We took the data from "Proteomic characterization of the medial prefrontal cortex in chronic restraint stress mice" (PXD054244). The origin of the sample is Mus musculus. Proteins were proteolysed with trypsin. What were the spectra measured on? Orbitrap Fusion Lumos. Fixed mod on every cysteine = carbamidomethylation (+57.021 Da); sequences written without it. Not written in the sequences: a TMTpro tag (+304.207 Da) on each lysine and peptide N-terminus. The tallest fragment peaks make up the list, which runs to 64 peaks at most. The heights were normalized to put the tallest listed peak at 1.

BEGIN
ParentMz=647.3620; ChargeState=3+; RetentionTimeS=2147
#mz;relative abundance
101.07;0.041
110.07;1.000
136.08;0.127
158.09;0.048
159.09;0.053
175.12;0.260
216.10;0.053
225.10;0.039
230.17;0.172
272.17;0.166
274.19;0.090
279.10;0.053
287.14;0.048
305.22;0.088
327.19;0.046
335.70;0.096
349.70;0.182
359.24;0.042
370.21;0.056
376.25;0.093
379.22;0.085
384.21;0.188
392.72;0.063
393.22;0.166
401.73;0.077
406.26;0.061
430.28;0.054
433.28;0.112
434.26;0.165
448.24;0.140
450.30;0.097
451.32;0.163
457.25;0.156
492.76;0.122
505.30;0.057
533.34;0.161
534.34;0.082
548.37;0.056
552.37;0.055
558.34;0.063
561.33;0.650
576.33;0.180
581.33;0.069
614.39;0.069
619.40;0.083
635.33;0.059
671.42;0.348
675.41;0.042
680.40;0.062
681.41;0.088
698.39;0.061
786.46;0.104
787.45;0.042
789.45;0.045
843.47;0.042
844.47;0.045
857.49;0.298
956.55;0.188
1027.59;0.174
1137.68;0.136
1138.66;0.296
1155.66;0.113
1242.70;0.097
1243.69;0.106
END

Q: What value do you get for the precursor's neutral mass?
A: 1939.064 Da, which is the difference m/z − 1.00728 multiplied by 3.

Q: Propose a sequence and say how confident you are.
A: AGQHSQAVADLQAALR (0.99)

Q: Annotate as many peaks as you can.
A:
m/z 175.12: y_1
m/z 359.24: y_3
m/z 430.28: y_4
m/z 558.34: y_5
m/z 671.42: y_6
m/z 786.46: y_7
m/z 857.49: y_8
m/z 956.55: y_9
m/z 1027.59: y_10
m/z 1155.66: y_11
m/z 1242.70: y_12
m/z 376.25: b_1
m/z 433.28: b_2
m/z 561.33: b_3
m/z 698.39: b_4
m/z 349.70: b_4 2+
m/z 393.22: b_5 2+
m/z 457.25: b_6 2+
m/z 492.76: b_7 2+
m/z 635.33: b_10 2+
m/z 158.09: y_1-NH3
m/z 505.30: y_10-H2O 2+
m/z 384.21: b_5-H2O 2+
m/z 448.24: b_6-H2O 2+
m/z 533.34: a_3
m/z 216.10: internal-SQ
m/z 225.10: internal-HS
m/z 287.14: internal-SQA
m/z 101.07: immonium Q
m/z 110.07: immonium H
m/z 305.22: whole tag

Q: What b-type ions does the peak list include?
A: b1, b2, b3, b4, b5, b6, b7 and b10.

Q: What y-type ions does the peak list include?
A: y1, y3, y4, y5, y6, y7, y8, y9, y10, y11 and y12.